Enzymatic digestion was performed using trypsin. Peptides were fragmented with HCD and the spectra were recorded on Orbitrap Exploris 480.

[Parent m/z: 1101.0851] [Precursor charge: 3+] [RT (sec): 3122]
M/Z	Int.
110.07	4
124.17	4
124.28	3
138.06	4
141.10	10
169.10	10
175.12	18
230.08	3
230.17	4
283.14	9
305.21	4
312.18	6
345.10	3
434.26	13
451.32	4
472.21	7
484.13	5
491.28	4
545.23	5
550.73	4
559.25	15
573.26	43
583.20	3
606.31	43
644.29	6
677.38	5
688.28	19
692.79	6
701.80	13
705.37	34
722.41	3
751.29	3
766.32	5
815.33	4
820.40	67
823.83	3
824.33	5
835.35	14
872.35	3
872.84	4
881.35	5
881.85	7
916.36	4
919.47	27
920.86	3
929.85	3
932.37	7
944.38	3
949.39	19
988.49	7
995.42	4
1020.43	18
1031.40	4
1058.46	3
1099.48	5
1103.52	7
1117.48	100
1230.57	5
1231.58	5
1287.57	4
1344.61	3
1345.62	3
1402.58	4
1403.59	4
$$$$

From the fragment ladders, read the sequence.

Neutral mass 3300.233 Da (precursor m/z 1101.0851, 3+).

Beginning at water plus a proton (19.018), read the y ions from the C-terminus:
y1 175.12: +156.10 = R
y2 312.18: +137.06 = H
y3 472.21: +160.03 = C(+57.02)
y4 573.26: +101.05 = T
y5 688.28: +115.02 = D
y6 835.35: +147.07 = F
y7 949.39: +114.04 = N
y8 1020.43: +71.04 = A
y9 1117.48: +97.05 = P
y10 1230.57: +113.09 = L/I
y11 1344.61: +114.04 = N
What remains between the final y ion and the whole peptide (MH+)? 1956.63 = an unresolved gap

b series read N-terminus first; origin at a proton (1.007):
b1 434.26: +433.25 = E with the terminal +304.21
b2 491.28: +57.02 = G
b3 606.31: +115.03 = D
b4 705.37: +99.06 = V
b5 820.40: +115.03 = D
b6 919.47: +99.07 = V

Across the two ladders, b 919.47 to the complement of y 1344.61: 1038.17 = an unresolved gap

These steps get as far as [TMTpro]-EGDVDV[1038.17]NLPANFDTC[Carbamidomethyl]HR, leaving the gaps open. Mass does not tell L from I, so L stands for either.

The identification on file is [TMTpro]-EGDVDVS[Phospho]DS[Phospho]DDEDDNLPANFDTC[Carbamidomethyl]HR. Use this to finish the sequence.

- S[Phospho]DS[Phospho]DDEDD: calculated 1038.174, observed 1038.17
Whole peptide: calculated 3300.240 Da, measured 3300.233.

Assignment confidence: 99%
Fragment assignments: H immonium 110.07; internal-PA-CO 141.10; internal-PA 169.10; y1 175.12; internal-DN 230.08; internal-PAN 283.14; tag ion 305.21; y2 312.18; internal-DDN 345.10; b1 434.26; y3 472.21; b2 491.28; internal-PANFD 545.23; y9-NH3²⁺ 550.73; y9²⁺ 559.25; y4 573.26; b3 606.31; a4 677.38; y5 688.28; b4 705.37; b5 820.40; y6 835.35; b6 919.47; y7-NH3 932.37; y7 949.39; b7-H3PO4 988.49; y8 1020.43; y9-H2O 1099.48; b8-H3PO4 1103.52; y9 1117.48; y10 1230.57; y10+i 1231.58; y11 1344.61; y11+i 1345.62